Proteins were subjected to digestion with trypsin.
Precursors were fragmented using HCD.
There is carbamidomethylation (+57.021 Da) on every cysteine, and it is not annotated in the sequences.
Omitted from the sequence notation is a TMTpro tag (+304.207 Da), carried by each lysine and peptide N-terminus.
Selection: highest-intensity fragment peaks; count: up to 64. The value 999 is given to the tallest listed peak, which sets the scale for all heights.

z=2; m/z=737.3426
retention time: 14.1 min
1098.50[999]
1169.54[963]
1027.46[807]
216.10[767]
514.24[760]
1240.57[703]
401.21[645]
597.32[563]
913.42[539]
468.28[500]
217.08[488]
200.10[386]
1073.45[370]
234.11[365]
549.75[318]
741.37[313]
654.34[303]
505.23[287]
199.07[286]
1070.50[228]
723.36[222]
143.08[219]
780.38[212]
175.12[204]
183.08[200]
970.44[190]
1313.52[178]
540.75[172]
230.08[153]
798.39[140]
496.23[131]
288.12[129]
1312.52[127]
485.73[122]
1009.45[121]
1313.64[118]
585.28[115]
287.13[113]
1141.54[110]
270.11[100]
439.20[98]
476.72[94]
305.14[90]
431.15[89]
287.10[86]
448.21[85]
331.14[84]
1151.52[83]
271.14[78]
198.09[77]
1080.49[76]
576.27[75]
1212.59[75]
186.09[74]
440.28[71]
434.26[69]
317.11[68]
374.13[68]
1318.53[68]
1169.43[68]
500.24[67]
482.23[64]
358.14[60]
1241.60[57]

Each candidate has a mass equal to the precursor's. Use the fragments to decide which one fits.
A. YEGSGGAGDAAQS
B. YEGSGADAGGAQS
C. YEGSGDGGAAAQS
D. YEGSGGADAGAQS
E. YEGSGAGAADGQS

Choose C, YEGSGDGGAAAQS. Matched b and y ions per candidate: 10 for A, 9 for B, 13 for C, 9 for D and 7 for E.

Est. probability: 0.99
What each peak is:
mz,ion
143.08,internal AA
186.09,internal GGA
200.10,internal AQ
216.10,y2-H2O
217.08,y2-NH3
230.08,internal GDG
234.11,y2
271.14,internal AAQ
287.10,internal GDGG
287.13,y3-H2O
288.12,y3-NH3
305.14,y3
317.11,internal GSGD
440.28,a1
468.28,b1
597.32,b2
654.34,b3
723.36,b4-H2O
741.37,b4
780.38,b5-H2O
798.39,b5
913.42,b6
970.44,b7
1009.45,b8-H2O
1027.46,b8
1070.50,a9
1080.49,b9-H2O
1098.50,b9
1141.54,a10
1151.52,b10-H2O
1169.54,b10
1212.59,a11
1240.57,b11